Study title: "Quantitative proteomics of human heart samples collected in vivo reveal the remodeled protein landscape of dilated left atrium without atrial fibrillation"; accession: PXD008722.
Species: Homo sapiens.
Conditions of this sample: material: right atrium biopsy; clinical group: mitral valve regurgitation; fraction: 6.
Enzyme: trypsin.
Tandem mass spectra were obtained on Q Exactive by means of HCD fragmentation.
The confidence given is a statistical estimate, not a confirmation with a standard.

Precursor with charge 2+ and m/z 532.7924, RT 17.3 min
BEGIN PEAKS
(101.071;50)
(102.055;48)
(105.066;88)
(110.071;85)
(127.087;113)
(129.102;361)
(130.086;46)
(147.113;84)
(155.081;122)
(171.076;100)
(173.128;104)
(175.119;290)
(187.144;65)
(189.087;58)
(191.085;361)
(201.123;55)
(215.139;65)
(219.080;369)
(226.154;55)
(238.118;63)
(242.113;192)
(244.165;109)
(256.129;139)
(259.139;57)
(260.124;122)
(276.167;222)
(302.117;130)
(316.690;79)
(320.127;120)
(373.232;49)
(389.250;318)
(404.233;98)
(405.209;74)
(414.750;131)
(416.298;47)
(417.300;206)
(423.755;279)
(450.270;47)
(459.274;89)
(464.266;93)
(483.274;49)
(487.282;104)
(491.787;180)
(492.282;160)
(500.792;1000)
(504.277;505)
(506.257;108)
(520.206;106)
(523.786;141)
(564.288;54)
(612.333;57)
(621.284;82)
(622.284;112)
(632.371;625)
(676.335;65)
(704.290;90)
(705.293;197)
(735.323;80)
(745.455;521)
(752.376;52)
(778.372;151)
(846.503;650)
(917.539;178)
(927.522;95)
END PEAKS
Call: M[Oxidation]ATLKDITR
How sure: confident
Mods: oxidation on M1; Formula: C44H81N13O15S; Calculated mass: 1063.5696 Da; Precursor error: +0.6 ppm; Bond coverage: 8 of 8; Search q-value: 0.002; From protein: ATP synthase F(1) complex subunit gamma, mitochondrial (ATP5F1C, P36542); Position in protein: 25-33; Precursor neutral mass: 1063.570 Da; Specificity: one end was not made by the enzyme; Order not fixed by the main ion series: none
Identified fragments: 175.119 is y1, 276.167 is y2, 389.250 is y3, 504.277 is y4, 632.371 is y5, 316.690 is y5^2, 745.455 is y6, 373.232 is y6^2, 846.503 is y7, 423.755 is y7^2, 917.539 is y8, 459.274 is y8^2, 219.080 is b2, 320.127 is b3, 676.335 is b6, 259.139 is y2-NH3, 414.750 is y7-H2O^2, 450.270 is y8-H2O^2, 155.081 is b2-CH4SO, 256.129 is b3-CH4SO, 302.117 is b3-H2O, 612.333 is b6-CH4SO, 191.085 is a2, 500.792 is p-CH4SO^2, 523.786 is p-H2O^2, 187.144 is int(TL-CO), 215.139 is int(TL)